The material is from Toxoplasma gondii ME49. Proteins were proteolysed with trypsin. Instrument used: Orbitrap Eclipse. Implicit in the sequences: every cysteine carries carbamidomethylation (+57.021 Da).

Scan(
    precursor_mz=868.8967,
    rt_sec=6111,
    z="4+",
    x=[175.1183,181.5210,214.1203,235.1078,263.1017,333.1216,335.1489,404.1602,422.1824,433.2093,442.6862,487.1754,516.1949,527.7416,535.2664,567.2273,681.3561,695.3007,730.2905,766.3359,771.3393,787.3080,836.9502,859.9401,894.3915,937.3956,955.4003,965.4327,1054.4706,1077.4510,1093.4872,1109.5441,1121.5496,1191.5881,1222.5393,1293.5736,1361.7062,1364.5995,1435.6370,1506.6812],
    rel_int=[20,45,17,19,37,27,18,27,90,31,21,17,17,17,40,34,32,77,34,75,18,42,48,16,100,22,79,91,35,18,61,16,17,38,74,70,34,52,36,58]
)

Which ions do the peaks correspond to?
175.1183 (y1 +R) | 335.1489 (y2 +C) | 422.1824 (y3 +S) | 535.2664 (y4 +L) | 695.3007 (y5 +C) | 766.3359 (y6 +A) | 894.3915 (y7 +Q) | 965.4327 (y8 +A) | 1093.4872 (y9 +Q) | 1222.5393 (y10 +E) | 1293.5736 (y11 +A) | 1364.5995 (y12 +A) | 1435.6370 (y13 +A) | 1506.6812 (y14 +A) | 333.1216 (b3 +NAM(+15.99)) | 404.1602 (b4 +A) | 567.2273 (b5 +Y) | 730.2905 (b6 +Y) | 787.3080 (b7 +G) | 955.4003 (b9 +PA) | 1054.4706 (b10 +V) | 937.3956 (b9-H2O) | 214.1203 (internal VN) | 235.1078 (internal AY)

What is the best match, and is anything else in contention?
NAM(+15.99)AYYGPAVVNADGEVDIAAAAEQAQACLSCR (high)